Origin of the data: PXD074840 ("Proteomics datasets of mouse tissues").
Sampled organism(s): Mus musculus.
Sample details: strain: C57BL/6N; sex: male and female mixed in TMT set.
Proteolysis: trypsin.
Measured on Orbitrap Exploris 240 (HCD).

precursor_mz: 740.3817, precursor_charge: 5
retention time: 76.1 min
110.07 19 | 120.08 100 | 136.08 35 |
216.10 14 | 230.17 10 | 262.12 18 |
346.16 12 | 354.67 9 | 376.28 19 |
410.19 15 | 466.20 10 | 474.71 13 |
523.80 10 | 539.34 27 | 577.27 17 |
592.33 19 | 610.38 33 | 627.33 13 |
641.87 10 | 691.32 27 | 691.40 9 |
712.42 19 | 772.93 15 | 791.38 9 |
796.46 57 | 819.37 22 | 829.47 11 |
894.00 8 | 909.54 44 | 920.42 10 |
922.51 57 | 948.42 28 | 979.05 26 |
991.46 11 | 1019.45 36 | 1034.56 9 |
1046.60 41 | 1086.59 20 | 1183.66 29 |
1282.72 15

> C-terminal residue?
It is lysine (K).

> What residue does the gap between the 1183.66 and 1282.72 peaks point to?
A gap of 99.06 fits valine (V), residue mass 99.07.

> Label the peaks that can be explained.
y1 +K[+229.1629] (376.28); y2 +Y (539.34); y3 +A (610.38); y4 +W (796.46); y5 +L (909.54); y6 +H (1046.60); y6++ (523.80); y7 +H (1183.66); y7++ (592.33); y8 +V (1282.72); y8++ (641.87); y9++ +V (691.40); y10++ +Y (772.93); y11++ +L (829.47); y12++ +E (894.00); y13++ +G (922.51); y14++ +I (979.05); y16++ +SQ (1086.59); b4 (577.27); b5 +N (691.32); b5++ (346.16); b6 +Q (819.37); b6++ (410.19); b7 +E (948.42); b7++ (474.71); b8 +A (1019.45); y15-NH3++ (1034.56); b7-NH3++ (466.20); a6 (791.38); a7 (920.42); a8 (991.46); internal-SQ (216.10); internal-GGF (262.12); immonium H (110.07); immonium F (120.08); immonium Y (136.08); whole tag (230.17)

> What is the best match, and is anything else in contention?
YRQENQEAVGGFFSQIGELYVVHHLWAYK[+229.1629] [confident, 99%]

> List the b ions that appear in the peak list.
b4, b5, b6, b7 and b8.

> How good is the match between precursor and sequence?
Calc. m/z 740.3809, error +1.1 ppm.